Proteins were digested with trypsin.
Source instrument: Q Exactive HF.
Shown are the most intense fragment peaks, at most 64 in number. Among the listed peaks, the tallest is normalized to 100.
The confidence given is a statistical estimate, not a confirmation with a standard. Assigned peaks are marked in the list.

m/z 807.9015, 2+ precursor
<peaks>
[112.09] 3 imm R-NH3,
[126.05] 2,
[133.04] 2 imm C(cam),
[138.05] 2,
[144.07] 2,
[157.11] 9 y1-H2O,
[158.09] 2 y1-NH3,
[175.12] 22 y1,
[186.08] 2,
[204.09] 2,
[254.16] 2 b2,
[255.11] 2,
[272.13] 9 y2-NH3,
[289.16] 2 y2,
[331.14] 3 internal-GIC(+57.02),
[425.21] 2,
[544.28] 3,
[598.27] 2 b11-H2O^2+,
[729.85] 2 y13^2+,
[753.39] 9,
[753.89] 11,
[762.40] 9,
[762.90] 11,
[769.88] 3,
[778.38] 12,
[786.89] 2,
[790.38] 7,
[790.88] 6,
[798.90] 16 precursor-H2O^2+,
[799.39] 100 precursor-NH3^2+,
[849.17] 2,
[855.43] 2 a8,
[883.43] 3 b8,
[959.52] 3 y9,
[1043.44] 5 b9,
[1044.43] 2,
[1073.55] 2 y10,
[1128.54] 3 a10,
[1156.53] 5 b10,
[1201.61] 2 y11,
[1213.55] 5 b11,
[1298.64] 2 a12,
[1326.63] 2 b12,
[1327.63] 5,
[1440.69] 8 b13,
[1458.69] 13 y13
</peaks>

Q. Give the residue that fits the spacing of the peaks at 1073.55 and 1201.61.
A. The interval measures 128.06 and matches glutamine (Q), residue mass 128.06.

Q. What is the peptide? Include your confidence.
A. RPC(+57.02)QNGGIC(+57.02)LGLNR
How sure: 0.99

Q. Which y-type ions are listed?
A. y1, y2, y9, y10, y11 and y13.